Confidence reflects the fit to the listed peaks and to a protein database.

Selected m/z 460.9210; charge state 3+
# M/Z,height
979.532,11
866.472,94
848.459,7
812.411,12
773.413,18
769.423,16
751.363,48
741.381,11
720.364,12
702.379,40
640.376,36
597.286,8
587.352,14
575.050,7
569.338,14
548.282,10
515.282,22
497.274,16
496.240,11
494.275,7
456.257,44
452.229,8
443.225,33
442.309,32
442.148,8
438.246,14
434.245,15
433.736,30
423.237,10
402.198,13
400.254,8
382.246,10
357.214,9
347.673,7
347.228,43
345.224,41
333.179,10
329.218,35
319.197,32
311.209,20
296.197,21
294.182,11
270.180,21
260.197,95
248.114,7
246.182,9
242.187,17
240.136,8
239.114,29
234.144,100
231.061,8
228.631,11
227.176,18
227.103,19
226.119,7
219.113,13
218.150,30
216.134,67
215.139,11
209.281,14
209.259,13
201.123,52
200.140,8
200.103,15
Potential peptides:
- DASKLPEALHTAK (high)
Modified residues: none; Mass error: +0.2 ppm; Cleavages seen: 8 of 12; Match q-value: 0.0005; From protein: Alanine--tRNA ligase (alaS, B1XP68); Position in protein: 857-869; Observed mass: 1379.741 Da; Order not fixed by the main ion series: D1-K4, A12-K13
Peak annotations: y2-H2O = 200.140; y2-NH3 = 201.123; y2 = 218.150; y4²⁺ = 228.631; internal SKL-H2O = 311.209; y3 = 319.197; internal SKL = 329.218; internal ASKL = 400.254; b4 = 402.198; internal ALHT = 423.237; y8²⁺ = 433.736; y4-H2O = 438.246; y4 = 456.257; b5-H2O = 497.274; b5 = 515.282; internal PEALH = 548.282; y5 = 569.338; y6 = 640.376; b7 = 741.381; y7 = 769.423; b8 = 812.411; y8-H2O = 848.459; y8 = 866.472

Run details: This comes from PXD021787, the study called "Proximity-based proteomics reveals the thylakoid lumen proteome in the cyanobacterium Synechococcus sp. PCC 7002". Species listed for the study: Synechococcus sp. and Picosynechococcus sp. PCC 7002. Sample details: strain: PCC 7002; material: cells; medium: A+ medium, 37 °C, continuous light; treatment: biotin-phenol 2.5 mM 30 min then H2O2 10 mM 1 min (APEX2 labelling); extract: streptavidin enrichment of biotinylated proteins, on-bead trypsin digest. Proteins were subjected to digestion with trypsin. Instrument of acquisition: Q Exactive HF-X. Multiply charged fragments may be listed at their singly charged m/z, since the data were charge-deconvoluted.